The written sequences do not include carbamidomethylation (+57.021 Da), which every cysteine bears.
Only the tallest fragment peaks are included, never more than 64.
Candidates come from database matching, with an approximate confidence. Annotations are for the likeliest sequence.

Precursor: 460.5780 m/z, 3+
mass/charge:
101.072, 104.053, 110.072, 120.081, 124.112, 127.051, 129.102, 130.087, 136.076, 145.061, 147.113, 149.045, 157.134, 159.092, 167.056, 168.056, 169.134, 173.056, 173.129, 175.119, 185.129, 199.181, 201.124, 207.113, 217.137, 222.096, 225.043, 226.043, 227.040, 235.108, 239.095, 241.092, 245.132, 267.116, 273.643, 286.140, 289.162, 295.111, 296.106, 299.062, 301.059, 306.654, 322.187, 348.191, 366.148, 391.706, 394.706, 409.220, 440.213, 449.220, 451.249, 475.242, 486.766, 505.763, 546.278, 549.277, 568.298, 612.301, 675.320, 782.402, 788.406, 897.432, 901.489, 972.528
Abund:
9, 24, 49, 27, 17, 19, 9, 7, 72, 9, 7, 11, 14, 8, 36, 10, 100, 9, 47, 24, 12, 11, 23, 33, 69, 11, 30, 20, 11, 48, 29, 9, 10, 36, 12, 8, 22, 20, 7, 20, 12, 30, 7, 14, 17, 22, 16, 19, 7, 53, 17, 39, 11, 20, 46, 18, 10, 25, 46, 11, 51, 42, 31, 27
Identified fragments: 136.076 = imm. Y, 217.137 = a2, 788.406 = y6, 110.072 = imm. H, 546.278 = y4, 675.320 = y5, 901.489 = y7, 972.528 = y8, 120.081 = imm. F, 175.119 = y1, 104.053 = imm. M, 409.220 = y3, 451.249 = y7^2, 366.148 = int MYA, 394.706 = y6^2, 348.191 = int YAL, 273.643 = y4^2, 486.766 = y8^2, 568.298 = y9^2, 245.132 = b2, 322.187 = y2
First choice: IMYALLEHSFR 99%
Modifications: none
Explained intensity: 39%
Bonds covered: 9 of 10
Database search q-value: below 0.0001
Order taken from the database: I1-M2

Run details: Proteins were proteolysed with trypsin. Fragmentation = HCD.